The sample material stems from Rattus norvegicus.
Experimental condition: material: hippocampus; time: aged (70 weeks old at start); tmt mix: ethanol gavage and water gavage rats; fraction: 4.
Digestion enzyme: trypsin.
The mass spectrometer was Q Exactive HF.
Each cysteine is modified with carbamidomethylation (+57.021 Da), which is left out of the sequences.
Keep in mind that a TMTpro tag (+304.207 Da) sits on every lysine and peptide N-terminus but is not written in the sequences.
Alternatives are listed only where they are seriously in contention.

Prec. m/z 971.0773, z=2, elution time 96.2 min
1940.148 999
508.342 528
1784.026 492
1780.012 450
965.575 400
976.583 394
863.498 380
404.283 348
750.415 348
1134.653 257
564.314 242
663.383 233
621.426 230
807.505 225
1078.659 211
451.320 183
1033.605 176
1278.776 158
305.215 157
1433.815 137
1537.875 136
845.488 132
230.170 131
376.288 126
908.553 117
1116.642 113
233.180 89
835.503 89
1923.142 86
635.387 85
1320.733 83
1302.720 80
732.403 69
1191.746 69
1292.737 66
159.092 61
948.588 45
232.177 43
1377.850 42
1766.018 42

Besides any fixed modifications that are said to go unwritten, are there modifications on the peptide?
Modifications to report: none.

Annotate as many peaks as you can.
m/z 451.320: y1 +K
m/z 508.342: y2 +G
m/z 621.426: y3 +I
m/z 807.505: y4 +W
m/z 908.553: y5 +T
m/z 965.575: y6 +G
m/z 1078.659: y7 +L
m/z 1191.746: y8 +L
m/z 1278.776: y9 +S
m/z 1377.850: y10 +V
m/z 1537.875: y11 +C
m/z 404.283: b1 +V
m/z 564.314: b2 +C
m/z 663.383: b3 +V
m/z 750.415: b4 +S
m/z 863.498: b5 +L
m/z 976.583: b6 +L
m/z 1033.605: b7 +G
m/z 1134.653: b8 +T
m/z 1320.733: b9 +W
m/z 1433.815: b10 +I
m/z 732.403: b4-H2O
m/z 845.488: b5-H2O
m/z 1116.642: b8-H2O
m/z 1302.720: b9-H2O
m/z 376.288: a1
m/z 635.387: a3
m/z 835.503: a5
m/z 948.588: a6
m/z 1292.737: a9
m/z 159.092: immonium W
m/z 305.215: cleaved tag

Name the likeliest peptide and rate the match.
{"VCVSLLGTWIGK": 0.99}

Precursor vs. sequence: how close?
The theoretical m/z is 971.0780, which gives an error of -0.7 ppm.

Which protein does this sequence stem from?
(E3-independent) E2 ubiquitin-conjugating enzyme (Ube2o, A0A8I6A0W6), residues 1039 to 1050.

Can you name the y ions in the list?
y1, y2, y3, y4, y5, y6, y7, y8, y9, y10 and y11.

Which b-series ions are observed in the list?
b1, b2, b3, b4, b5, b6, b7, b8, b9 and b10.